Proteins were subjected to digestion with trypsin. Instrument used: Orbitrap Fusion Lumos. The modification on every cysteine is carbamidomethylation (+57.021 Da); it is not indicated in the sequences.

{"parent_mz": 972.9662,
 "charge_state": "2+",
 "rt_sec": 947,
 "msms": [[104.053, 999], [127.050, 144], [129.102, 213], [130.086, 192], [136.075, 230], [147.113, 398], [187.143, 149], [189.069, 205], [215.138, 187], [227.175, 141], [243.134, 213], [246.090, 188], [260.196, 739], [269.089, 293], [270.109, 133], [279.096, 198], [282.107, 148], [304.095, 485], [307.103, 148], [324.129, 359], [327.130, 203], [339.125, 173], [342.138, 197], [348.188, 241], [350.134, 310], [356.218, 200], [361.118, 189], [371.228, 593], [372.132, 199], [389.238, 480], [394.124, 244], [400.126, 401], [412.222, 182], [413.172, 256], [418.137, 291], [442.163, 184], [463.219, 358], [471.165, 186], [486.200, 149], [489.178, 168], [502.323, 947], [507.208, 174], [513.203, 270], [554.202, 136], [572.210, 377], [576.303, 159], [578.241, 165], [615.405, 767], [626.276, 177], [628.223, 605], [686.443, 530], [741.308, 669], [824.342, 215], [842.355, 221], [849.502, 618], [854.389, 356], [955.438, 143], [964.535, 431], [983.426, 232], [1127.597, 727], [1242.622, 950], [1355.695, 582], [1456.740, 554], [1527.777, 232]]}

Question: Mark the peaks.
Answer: 104.053 Imm-M | 129.102 y1-H2O | 130.086 y1-NH3 | 136.075 Imm-Y | 147.113 y1 | 187.143 internal TL-CO | 189.069 internal GM | 215.138 internal TL | 227.175 internal LL | 243.134 internal LE | 246.090 b3 | 260.196 y2 | 279.096 internal DY | 304.095 internal MGD | 348.188 internal YAL | 350.134 internal DYA | 356.218 internal LLE | 361.118 internal GMGD | 371.228 y3-H2O | 389.238 y3 | 394.124 internal DYD | 400.126 b5-H2O | 418.137 b5 | 442.163 internal YDY | 463.219 internal DYAL | 471.165 b6-H2O | 489.178 b6 | 502.323 y4 | 507.208 internal LDYD | 572.210 b7-H2O | 615.405 y5 | 686.443 y6 | 849.502 y7 | 964.535 y8 | 1127.597 y9 | 1242.622 y10 | 1355.695 y11 | 1456.740 y12 | 1527.777 y13

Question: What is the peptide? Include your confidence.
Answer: GGMGDATLDYDYALLELK
Probability correct: 99%

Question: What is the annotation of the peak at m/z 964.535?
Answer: The m/z 964.535 peak is y8, meaning the last 8 residues (DYALLELK), charge 1+.

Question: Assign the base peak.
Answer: That's Imm-M at m/z 104.053, in other words the immonium ion of methionine.

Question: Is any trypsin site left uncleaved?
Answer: No site was missed.

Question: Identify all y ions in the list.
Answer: y1, y2, y3, y4, y5, y6, y7, y8, y9, y10, y11, y12 and y13.